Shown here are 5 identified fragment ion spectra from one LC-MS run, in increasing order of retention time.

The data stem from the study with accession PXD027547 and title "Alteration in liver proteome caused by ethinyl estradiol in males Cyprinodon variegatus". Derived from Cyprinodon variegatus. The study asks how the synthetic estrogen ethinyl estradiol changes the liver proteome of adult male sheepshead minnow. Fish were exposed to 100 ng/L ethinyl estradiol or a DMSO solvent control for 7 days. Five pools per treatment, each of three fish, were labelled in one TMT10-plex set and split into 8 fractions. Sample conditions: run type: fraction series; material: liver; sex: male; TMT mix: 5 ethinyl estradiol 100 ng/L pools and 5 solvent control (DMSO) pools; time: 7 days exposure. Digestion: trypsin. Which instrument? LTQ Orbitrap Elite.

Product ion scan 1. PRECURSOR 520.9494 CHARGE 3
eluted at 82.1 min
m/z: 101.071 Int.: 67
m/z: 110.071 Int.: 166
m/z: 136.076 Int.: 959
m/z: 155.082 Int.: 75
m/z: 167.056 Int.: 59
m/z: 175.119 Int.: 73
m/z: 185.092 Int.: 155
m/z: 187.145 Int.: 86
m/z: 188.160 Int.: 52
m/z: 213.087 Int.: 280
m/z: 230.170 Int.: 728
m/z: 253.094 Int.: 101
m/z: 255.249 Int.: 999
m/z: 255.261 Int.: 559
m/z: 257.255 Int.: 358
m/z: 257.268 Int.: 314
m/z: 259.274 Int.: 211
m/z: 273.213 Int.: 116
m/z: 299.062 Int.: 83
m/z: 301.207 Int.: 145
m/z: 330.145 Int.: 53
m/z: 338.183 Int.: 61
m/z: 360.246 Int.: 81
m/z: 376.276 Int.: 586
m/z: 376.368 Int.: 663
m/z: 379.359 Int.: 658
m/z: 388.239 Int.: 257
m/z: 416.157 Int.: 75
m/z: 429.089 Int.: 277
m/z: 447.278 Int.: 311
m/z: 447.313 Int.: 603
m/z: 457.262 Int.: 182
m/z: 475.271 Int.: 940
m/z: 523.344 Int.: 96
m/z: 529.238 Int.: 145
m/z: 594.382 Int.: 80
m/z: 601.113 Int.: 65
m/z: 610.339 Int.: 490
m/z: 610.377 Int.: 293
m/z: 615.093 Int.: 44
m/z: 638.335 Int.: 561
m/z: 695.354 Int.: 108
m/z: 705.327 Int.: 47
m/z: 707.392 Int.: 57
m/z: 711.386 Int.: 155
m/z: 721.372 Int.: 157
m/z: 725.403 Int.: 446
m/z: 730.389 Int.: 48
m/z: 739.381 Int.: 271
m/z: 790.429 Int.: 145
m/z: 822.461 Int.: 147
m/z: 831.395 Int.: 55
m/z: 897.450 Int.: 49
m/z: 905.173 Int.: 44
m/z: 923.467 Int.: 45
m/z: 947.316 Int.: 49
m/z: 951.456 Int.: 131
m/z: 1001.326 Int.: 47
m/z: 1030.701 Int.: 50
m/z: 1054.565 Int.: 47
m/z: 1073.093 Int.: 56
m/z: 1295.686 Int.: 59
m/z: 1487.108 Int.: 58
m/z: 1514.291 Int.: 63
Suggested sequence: [TMT6plex]-ASSYTPDYAK[TMT6plex]
Match confidence: 0.99
Also possible: n/a
Elemental formula: C65[13C]8H111N13[15N]2O22 | Calculated mass: 1559.8237 Da | Error: +1.7 ppm | Intensity explained: 56% | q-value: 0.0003
Ions assigned:
m/z: 101.071 Int.: 67 ?
m/z: 110.071 Int.: 166 ?
m/z: 136.076 Int.: 959 imm. Y
m/z: 155.082 Int.: 75 ?
m/z: 167.056 Int.: 59 ?
m/z: 175.119 Int.: 73 ?
m/z: 185.092 Int.: 155 int PD-CO
m/z: 187.145 Int.: 86 ?
m/z: 188.160 Int.: 52 ?
m/z: 213.087 Int.: 280 int PD
m/z: 230.170 Int.: 728 tag ion
m/z: 253.094 Int.: 101 ?
m/z: 255.249 Int.: 999 ?
m/z: 255.261 Int.: 559 ?
m/z: 257.255 Int.: 358 ?
m/z: 257.268 Int.: 314 ?
m/z: 259.274 Int.: 211 ?
m/z: 273.213 Int.: 116 a(1)+
m/z: 299.062 Int.: 83 ?
m/z: 301.207 Int.: 145 b(1)+
m/z: 330.145 Int.: 53 ?
m/z: 338.183 Int.: 61 ?
m/z: 360.246 Int.: 81 a(2)+
m/z: 376.276 Int.: 586 y(1)+
m/z: 376.368 Int.: 663 ?
m/z: 379.359 Int.: 658 ?
m/z: 388.239 Int.: 257 b(2)+
m/z: 416.157 Int.: 75 ?
m/z: 429.089 Int.: 277 ?
m/z: 447.278 Int.: 311 a(3)+
m/z: 447.313 Int.: 603 y(2)+
m/z: 457.262 Int.: 182 b(3)-H2O+
m/z: 475.271 Int.: 940 b(3)+
m/z: 523.344 Int.: 96 ?
m/z: 529.238 Int.: 145 ?
m/z: 594.382 Int.: 80 ?
m/z: 601.113 Int.: 65 ?
m/z: 610.339 Int.: 490 a(4)+
m/z: 610.377 Int.: 293 y(3)+
m/z: 615.093 Int.: 44 ?
m/z: 638.335 Int.: 561 b(4)+
m/z: 695.354 Int.: 108 ?
m/z: 705.327 Int.: 47 ?
m/z: 707.392 Int.: 57 y(4)-H2O+
m/z: 711.386 Int.: 155 a(5)+
m/z: 721.372 Int.: 157 b(5)-H2O+
m/z: 725.403 Int.: 446 y(4)+
m/z: 730.389 Int.: 48 ?
m/z: 739.381 Int.: 271 b(5)+
m/z: 790.429 Int.: 145 ?
m/z: 822.461 Int.: 147 y(5)+
m/z: 831.395 Int.: 55 ?
m/z: 897.450 Int.: 49 ?
m/z: 905.173 Int.: 44 ?
m/z: 923.467 Int.: 45 a(7)+
m/z: 947.316 Int.: 49 ?
m/z: 951.456 Int.: 131 b(7)+
m/z: 1001.326 Int.: 47 ?
m/z: 1030.701 Int.: 50 ?
m/z: 1054.565 Int.: 47 ?
m/z: 1073.093 Int.: 56 ?
m/z: 1295.686 Int.: 59 ?
m/z: 1487.108 Int.: 58 ?
m/z: 1514.291 Int.: 63 ?

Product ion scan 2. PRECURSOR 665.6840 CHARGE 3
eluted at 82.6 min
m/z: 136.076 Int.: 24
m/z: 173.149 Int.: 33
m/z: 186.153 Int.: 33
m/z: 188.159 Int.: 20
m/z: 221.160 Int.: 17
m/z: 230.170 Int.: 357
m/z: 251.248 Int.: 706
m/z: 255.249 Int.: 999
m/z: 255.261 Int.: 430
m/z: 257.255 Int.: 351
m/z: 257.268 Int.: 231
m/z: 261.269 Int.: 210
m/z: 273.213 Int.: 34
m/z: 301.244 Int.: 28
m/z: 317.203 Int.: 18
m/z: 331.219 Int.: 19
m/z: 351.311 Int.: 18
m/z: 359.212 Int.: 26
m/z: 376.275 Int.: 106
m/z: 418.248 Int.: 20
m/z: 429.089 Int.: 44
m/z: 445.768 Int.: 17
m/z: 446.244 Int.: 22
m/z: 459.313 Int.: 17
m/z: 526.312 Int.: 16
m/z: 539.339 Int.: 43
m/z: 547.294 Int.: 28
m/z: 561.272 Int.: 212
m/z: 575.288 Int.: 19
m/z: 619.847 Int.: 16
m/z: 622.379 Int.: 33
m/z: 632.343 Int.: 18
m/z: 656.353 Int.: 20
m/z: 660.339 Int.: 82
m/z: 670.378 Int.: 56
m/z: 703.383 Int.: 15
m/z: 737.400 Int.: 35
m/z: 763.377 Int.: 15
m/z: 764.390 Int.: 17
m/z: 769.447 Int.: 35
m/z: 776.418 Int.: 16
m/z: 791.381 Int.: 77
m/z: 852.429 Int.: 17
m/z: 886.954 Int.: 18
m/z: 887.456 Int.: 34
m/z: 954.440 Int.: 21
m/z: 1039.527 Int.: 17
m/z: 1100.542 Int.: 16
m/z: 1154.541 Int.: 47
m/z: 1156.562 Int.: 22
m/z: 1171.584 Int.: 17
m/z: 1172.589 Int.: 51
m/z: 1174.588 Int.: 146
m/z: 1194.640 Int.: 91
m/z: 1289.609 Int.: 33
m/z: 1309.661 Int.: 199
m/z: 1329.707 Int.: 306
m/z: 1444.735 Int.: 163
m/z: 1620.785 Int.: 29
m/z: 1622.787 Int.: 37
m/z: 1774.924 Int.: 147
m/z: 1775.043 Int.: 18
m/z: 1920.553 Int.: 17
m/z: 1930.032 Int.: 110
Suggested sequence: [TMT6plex]-ESEK[TMT6plex]FDDYM[Oxidation]K[TMT6plex]
Match confidence: 0.85
Also possible: none of these (0.15)
Elemental formula: C80[13C]12H142N15[15N]3O28S | Calculated mass: 1994.0275 Da | Error: +1.3 ppm | Intensity explained: 17% | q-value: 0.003
Ions assigned:
m/z: 136.076 Int.: 24 imm. Y
m/z: 173.149 Int.: 33 ?
m/z: 186.153 Int.: 33 ?
m/z: 188.159 Int.: 20 ?
m/z: 221.160 Int.: 17 ?
m/z: 230.170 Int.: 357 tag ion
m/z: 251.248 Int.: 706 ?
m/z: 255.249 Int.: 999 ?
m/z: 255.261 Int.: 430 ?
m/z: 257.255 Int.: 351 ?
m/z: 257.268 Int.: 231 ?
m/z: 261.269 Int.: 210 ?
m/z: 273.213 Int.: 34 ?
m/z: 301.244 Int.: 28 ?
m/z: 317.203 Int.: 18 ?
m/z: 331.219 Int.: 19 a(1)+
m/z: 351.311 Int.: 18 ?
m/z: 359.212 Int.: 26 b(1)+
m/z: 376.275 Int.: 106 y(1)+
m/z: 418.248 Int.: 20 a(2)+
m/z: 429.089 Int.: 44 ?
m/z: 445.768 Int.: 17 ?
m/z: 446.244 Int.: 22 b(2)+
m/z: 459.313 Int.: 17 y(2)-CH4SO+
m/z: 526.312 Int.: 16 ?
m/z: 539.339 Int.: 43 ?
m/z: 547.294 Int.: 28 a(3)+
m/z: 561.272 Int.: 212 ?
m/z: 575.288 Int.: 19 b(3)+
m/z: 619.847 Int.: 16 ?
m/z: 622.379 Int.: 33 y(3)-CH4SO+
m/z: 632.343 Int.: 18 ?
m/z: 656.353 Int.: 20 ?
m/z: 660.339 Int.: 82 ?
m/z: 670.378 Int.: 56 ?
m/z: 703.383 Int.: 15 ?
m/z: 737.400 Int.: 35 y(4)-CH4SO+
m/z: 763.377 Int.: 15 ?
m/z: 764.390 Int.: 17 ?
m/z: 769.447 Int.: 35 ?
m/z: 776.418 Int.: 16 ?
m/z: 791.381 Int.: 77 ?
m/z: 852.429 Int.: 17 y(5)-CH4SO+
m/z: 886.954 Int.: 18 ?
m/z: 887.456 Int.: 34 ?
m/z: 954.440 Int.: 21 ?
m/z: 1039.527 Int.: 17 ?
m/z: 1100.542 Int.: 16 ?
m/z: 1154.541 Int.: 47 ?
m/z: 1156.562 Int.: 22 ?
m/z: 1171.584 Int.: 17 ?
m/z: 1172.589 Int.: 51 ?
m/z: 1174.588 Int.: 146 ?
m/z: 1194.640 Int.: 91 b(6)+
m/z: 1289.609 Int.: 33 ?
m/z: 1309.661 Int.: 199 b(7)+
m/z: 1329.707 Int.: 306 ?
m/z: 1444.735 Int.: 163 ?
m/z: 1620.785 Int.: 29 ?
m/z: 1622.787 Int.: 37 ?
m/z: 1774.924 Int.: 147 ?
m/z: 1775.043 Int.: 18 ?
m/z: 1920.553 Int.: 17 ?
m/z: 1930.032 Int.: 110 ?

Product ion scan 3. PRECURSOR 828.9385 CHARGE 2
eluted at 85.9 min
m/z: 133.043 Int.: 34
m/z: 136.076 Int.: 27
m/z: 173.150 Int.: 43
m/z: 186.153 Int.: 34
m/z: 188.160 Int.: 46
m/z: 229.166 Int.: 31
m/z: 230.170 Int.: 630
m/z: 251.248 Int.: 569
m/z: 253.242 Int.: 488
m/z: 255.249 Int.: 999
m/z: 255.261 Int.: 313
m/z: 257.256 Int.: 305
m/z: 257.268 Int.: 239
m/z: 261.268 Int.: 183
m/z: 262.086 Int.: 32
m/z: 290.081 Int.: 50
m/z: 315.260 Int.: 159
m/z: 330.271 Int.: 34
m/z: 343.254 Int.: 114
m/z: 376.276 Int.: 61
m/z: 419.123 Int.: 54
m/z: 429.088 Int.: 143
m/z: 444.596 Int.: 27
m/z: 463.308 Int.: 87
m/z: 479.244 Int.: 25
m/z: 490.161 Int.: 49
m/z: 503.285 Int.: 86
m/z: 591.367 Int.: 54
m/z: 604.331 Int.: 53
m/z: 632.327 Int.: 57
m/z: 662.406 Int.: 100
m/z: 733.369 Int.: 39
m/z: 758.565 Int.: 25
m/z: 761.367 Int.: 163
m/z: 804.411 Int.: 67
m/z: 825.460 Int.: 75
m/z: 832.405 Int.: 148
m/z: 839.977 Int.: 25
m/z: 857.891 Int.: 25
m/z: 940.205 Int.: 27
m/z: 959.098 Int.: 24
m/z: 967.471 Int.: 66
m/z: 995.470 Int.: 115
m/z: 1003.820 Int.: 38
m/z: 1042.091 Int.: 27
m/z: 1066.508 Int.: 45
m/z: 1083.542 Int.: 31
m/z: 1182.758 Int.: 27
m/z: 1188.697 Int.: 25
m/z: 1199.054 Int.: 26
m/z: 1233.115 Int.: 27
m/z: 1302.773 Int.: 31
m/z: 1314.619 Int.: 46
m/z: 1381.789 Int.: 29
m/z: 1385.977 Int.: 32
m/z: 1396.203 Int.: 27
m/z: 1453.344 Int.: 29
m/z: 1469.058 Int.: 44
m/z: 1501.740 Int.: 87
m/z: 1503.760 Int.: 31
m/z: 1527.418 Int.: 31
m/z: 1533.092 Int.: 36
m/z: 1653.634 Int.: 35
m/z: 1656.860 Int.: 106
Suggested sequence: [TMT6plex]-IC[Carbamidomethyl]EEAYAQSK[TMT6plex]
Match confidence: 0.99
Also possible: n/a
Elemental formula: C66[13C]8H119N15[15N]2O23S | Calculated mass: 1655.8595 Da | Error: +1.8 ppm | Intensity explained: 36% | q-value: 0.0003
Ions assigned:
m/z: 133.043 Int.: 34 imm. C(cam)
m/z: 136.076 Int.: 27 imm. Y
m/z: 173.150 Int.: 43 ?
m/z: 186.153 Int.: 34 ?
m/z: 188.160 Int.: 46 ?
m/z: 229.166 Int.: 31 ?
m/z: 230.170 Int.: 630 tag ion
m/z: 251.248 Int.: 569 ?
m/z: 253.242 Int.: 488 ?
m/z: 255.249 Int.: 999 ?
m/z: 255.261 Int.: 313 ?
m/z: 257.256 Int.: 305 ?
m/z: 257.268 Int.: 239 ?
m/z: 261.268 Int.: 183 ?
m/z: 262.086 Int.: 32 ?
m/z: 290.081 Int.: 50 ?
m/z: 315.260 Int.: 159 a(1)+
m/z: 330.271 Int.: 34 ?
m/z: 343.254 Int.: 114 b(1)+
m/z: 376.276 Int.: 61 y(1)+
m/z: 419.123 Int.: 54 int C[Carbamidomethyl]EE
m/z: 429.088 Int.: 143 ?
m/z: 444.596 Int.: 27 ?
m/z: 463.308 Int.: 87 y(2)+
m/z: 479.244 Int.: 25 ?
m/z: 490.161 Int.: 49 int C[Carbamidomethyl]EEA
m/z: 503.285 Int.: 86 b(2)+
m/z: 591.367 Int.: 54 y(3)+
m/z: 604.331 Int.: 53 a(3)+
m/z: 632.327 Int.: 57 b(3)+
m/z: 662.406 Int.: 100 y(4)+
m/z: 733.369 Int.: 39 ?
m/z: 758.565 Int.: 25 ?
m/z: 761.367 Int.: 163 b(4)+
m/z: 804.411 Int.: 67 a(5)+
m/z: 825.460 Int.: 75 y(5)+
m/z: 832.405 Int.: 148 b(5)+
m/z: 839.977 Int.: 25 ?
m/z: 857.891 Int.: 25 ?
m/z: 940.205 Int.: 27 ?
m/z: 959.098 Int.: 24 ?
m/z: 967.471 Int.: 66 a(6)+
m/z: 995.470 Int.: 115 b(6)+
m/z: 1003.820 Int.: 38 ?
m/z: 1042.091 Int.: 27 ?
m/z: 1066.508 Int.: 45 b(7)+
m/z: 1083.542 Int.: 31 ?
m/z: 1182.758 Int.: 27 ?
m/z: 1188.697 Int.: 25 ?
m/z: 1199.054 Int.: 26 ?
m/z: 1233.115 Int.: 27 ?
m/z: 1302.773 Int.: 31 ?
m/z: 1314.619 Int.: 46 y(9)+
m/z: 1381.789 Int.: 29 ?
m/z: 1385.977 Int.: 32 ?
m/z: 1396.203 Int.: 27 ?
m/z: 1453.344 Int.: 29 ?
m/z: 1469.058 Int.: 44 ?
m/z: 1501.740 Int.: 87 ?
m/z: 1503.760 Int.: 31 ?
m/z: 1527.418 Int.: 31 ?
m/z: 1533.092 Int.: 36 ?
m/z: 1653.634 Int.: 35 ?
m/z: 1656.860 Int.: 106 precursor+

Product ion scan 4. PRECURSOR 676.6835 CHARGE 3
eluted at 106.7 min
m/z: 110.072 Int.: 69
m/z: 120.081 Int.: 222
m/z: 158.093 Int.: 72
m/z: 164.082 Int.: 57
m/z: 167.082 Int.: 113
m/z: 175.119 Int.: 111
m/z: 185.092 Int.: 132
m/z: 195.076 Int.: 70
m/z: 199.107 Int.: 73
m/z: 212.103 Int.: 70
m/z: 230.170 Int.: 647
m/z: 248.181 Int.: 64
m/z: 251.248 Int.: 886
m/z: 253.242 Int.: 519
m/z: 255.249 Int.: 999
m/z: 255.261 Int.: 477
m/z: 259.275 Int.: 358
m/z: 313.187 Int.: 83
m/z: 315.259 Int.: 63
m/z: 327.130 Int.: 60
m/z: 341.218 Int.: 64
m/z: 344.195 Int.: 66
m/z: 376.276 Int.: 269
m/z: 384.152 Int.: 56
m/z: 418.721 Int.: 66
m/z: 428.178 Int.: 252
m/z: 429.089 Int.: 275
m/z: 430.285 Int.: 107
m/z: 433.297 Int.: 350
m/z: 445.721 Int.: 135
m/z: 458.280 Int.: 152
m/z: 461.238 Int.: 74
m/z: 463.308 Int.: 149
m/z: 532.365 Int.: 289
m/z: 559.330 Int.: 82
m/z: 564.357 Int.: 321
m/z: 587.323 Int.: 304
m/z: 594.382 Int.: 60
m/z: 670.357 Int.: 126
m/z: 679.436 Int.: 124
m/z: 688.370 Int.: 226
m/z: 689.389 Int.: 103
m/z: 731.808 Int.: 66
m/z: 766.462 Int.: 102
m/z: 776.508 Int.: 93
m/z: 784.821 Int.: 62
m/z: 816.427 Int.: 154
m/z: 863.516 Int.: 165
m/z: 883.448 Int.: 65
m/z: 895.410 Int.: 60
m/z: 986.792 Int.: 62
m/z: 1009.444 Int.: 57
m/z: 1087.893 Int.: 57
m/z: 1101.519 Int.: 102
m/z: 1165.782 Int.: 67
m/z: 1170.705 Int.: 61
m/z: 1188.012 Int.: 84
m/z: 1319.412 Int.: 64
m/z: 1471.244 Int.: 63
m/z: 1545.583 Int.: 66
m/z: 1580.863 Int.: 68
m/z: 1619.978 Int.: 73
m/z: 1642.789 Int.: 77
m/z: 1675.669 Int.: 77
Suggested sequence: [TMT6plex]-DLETQM[Oxidation]SDPSFVGK[TMT6plex]
Match confidence: 0.99
Also possible: n/a
Elemental formula: C82[13C]8H144N18[15N]2O30S | Calculated mass: 2027.0287 Da | Error: -0.0 ppm | Intensity explained: 32% | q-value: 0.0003
Ions assigned:
m/z: 110.072 Int.: 69 ?
m/z: 120.081 Int.: 222 imm. F
m/z: 158.093 Int.: 72 ?
m/z: 164.082 Int.: 57 ?
m/z: 167.082 Int.: 113 ?
m/z: 175.119 Int.: 111 ?
m/z: 185.092 Int.: 132 ?
m/z: 195.076 Int.: 70 ?
m/z: 199.107 Int.: 73 ?
m/z: 212.103 Int.: 70 ?
m/z: 230.170 Int.: 647 tag ion
m/z: 248.181 Int.: 64 ?
m/z: 251.248 Int.: 886 ?
m/z: 253.242 Int.: 519 ?
m/z: 255.249 Int.: 999 ?
m/z: 255.261 Int.: 477 ?
m/z: 259.275 Int.: 358 ?
m/z: 313.187 Int.: 83 ?
m/z: 315.259 Int.: 63 ?
m/z: 327.130 Int.: 60 ?
m/z: 341.218 Int.: 64 ?
m/z: 344.195 Int.: 66 ?
m/z: 376.276 Int.: 269 y(1)+
m/z: 384.152 Int.: 56 ?
m/z: 418.721 Int.: 66 ?
m/z: 428.178 Int.: 252 ?
m/z: 429.089 Int.: 275 ?
m/z: 430.285 Int.: 107 a(2)+
m/z: 433.297 Int.: 350 y(2)+
m/z: 445.721 Int.: 135 ?
m/z: 458.280 Int.: 152 b(2)+
m/z: 461.238 Int.: 74 ?
m/z: 463.308 Int.: 149 ?
m/z: 532.365 Int.: 289 y(3)+
m/z: 559.330 Int.: 82 a(3)+
m/z: 564.357 Int.: 321 ?
m/z: 587.323 Int.: 304 b(3)+
m/z: 594.382 Int.: 60 ?
m/z: 670.357 Int.: 126 b(4)-H2O+
m/z: 679.436 Int.: 124 y(4)+
m/z: 688.370 Int.: 226 b(4)+
m/z: 689.389 Int.: 103 ?
m/z: 731.808 Int.: 66 ?
m/z: 766.462 Int.: 102 y(5)+
m/z: 776.508 Int.: 93 ?
m/z: 784.821 Int.: 62 ?
m/z: 816.427 Int.: 154 b(5)+
m/z: 863.516 Int.: 165 y(6)+
m/z: 883.448 Int.: 65 ?
m/z: 895.410 Int.: 60 ?
m/z: 986.792 Int.: 62 ?
m/z: 1009.444 Int.: 57 ?
m/z: 1087.893 Int.: 57 ?
m/z: 1101.519 Int.: 102 b(8)-CH4SO+
m/z: 1165.782 Int.: 67 ?
m/z: 1170.705 Int.: 61 ?
m/z: 1188.012 Int.: 84 ?
m/z: 1319.412 Int.: 64 ?
m/z: 1471.244 Int.: 63 ?
m/z: 1545.583 Int.: 66 ?
m/z: 1580.863 Int.: 68 ?
m/z: 1619.978 Int.: 73 ?
m/z: 1642.789 Int.: 77 ?
m/z: 1675.669 Int.: 77 ?

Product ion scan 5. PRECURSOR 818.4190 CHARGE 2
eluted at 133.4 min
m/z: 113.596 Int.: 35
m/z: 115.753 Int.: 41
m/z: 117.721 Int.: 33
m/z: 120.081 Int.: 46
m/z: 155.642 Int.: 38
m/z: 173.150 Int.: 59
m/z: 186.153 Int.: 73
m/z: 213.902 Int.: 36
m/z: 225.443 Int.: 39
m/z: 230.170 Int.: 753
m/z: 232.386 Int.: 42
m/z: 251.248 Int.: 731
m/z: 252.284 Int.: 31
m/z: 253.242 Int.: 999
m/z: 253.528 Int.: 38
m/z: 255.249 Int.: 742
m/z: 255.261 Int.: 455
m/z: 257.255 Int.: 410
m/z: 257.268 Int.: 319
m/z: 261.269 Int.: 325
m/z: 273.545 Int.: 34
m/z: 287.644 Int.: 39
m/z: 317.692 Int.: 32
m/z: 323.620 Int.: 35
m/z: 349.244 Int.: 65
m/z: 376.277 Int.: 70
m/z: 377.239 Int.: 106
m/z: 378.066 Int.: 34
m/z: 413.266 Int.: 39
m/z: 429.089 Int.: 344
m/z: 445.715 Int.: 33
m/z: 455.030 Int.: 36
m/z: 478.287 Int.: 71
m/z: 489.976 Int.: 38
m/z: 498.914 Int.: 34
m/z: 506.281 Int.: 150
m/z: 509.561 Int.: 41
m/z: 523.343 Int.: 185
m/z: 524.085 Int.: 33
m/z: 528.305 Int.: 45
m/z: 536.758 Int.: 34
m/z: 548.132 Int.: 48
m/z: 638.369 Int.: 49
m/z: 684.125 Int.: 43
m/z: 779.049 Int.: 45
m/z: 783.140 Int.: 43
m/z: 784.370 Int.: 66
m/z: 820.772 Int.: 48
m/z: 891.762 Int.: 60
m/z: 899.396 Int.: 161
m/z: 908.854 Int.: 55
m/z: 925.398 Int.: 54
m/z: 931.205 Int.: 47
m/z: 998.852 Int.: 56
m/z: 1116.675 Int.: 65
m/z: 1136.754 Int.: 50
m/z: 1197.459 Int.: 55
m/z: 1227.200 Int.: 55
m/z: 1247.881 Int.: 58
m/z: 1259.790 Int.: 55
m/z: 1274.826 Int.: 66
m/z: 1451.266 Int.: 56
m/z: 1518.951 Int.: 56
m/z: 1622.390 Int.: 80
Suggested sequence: [TMT6plex]-FEYDDVDFK[TMT6plex]
Match confidence: 0.90
Also possible: n/a
Elemental formula: C71[13C]8H112N12[15N]2O23 | Calculated mass: 1634.8234 Da | Error: +0.0 ppm | Intensity explained: 21% | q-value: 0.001
Ions assigned:
m/z: 113.596 Int.: 35 ?
m/z: 115.753 Int.: 41 ?
m/z: 117.721 Int.: 33 ?
m/z: 120.081 Int.: 46 imm. F
m/z: 155.642 Int.: 38 ?
m/z: 173.150 Int.: 59 ?
m/z: 186.153 Int.: 73 ?
m/z: 213.902 Int.: 36 ?
m/z: 225.443 Int.: 39 ?
m/z: 230.170 Int.: 753 tag ion
m/z: 232.386 Int.: 42 ?
m/z: 251.248 Int.: 731 ?
m/z: 252.284 Int.: 31 ?
m/z: 253.242 Int.: 999 ?
m/z: 253.528 Int.: 38 ?
m/z: 255.249 Int.: 742 ?
m/z: 255.261 Int.: 455 ?
m/z: 257.255 Int.: 410 ?
m/z: 257.268 Int.: 319 ?
m/z: 261.269 Int.: 325 ?
m/z: 273.545 Int.: 34 ?
m/z: 287.644 Int.: 39 ?
m/z: 317.692 Int.: 32 ?
m/z: 323.620 Int.: 35 ?
m/z: 349.244 Int.: 65 a(1)+
m/z: 376.277 Int.: 70 y(1)+
m/z: 377.239 Int.: 106 b(1)+
m/z: 378.066 Int.: 34 ?
m/z: 413.266 Int.: 39 ?
m/z: 429.089 Int.: 344 ?
m/z: 445.715 Int.: 33 ?
m/z: 455.030 Int.: 36 ?
m/z: 478.287 Int.: 71 a(2)+
m/z: 489.976 Int.: 38 ?
m/z: 498.914 Int.: 34 ?
m/z: 506.281 Int.: 150 b(2)+
m/z: 509.561 Int.: 41 ?
m/z: 523.343 Int.: 185 y(2)+
m/z: 524.085 Int.: 33 ?
m/z: 528.305 Int.: 45 ?
m/z: 536.758 Int.: 34 ?
m/z: 548.132 Int.: 48 ?
m/z: 638.369 Int.: 49 y(3)+
m/z: 684.125 Int.: 43 ?
m/z: 779.049 Int.: 45 ?
m/z: 783.140 Int.: 43 ?
m/z: 784.370 Int.: 66 b(4)+
m/z: 820.772 Int.: 48 ?
m/z: 891.762 Int.: 60 ?
m/z: 899.396 Int.: 161 b(5)+
m/z: 908.854 Int.: 55 ?
m/z: 925.398 Int.: 54 ?
m/z: 931.205 Int.: 47 ?
m/z: 998.852 Int.: 56 ?
m/z: 1116.675 Int.: 65 ?
m/z: 1136.754 Int.: 50 ?
m/z: 1197.459 Int.: 55 ?
m/z: 1227.200 Int.: 55 ?
m/z: 1247.881 Int.: 58 ?
m/z: 1259.790 Int.: 55 ?
m/z: 1274.826 Int.: 66 ?
m/z: 1451.266 Int.: 56 ?
m/z: 1518.951 Int.: 56 ?
m/z: 1622.390 Int.: 80 ?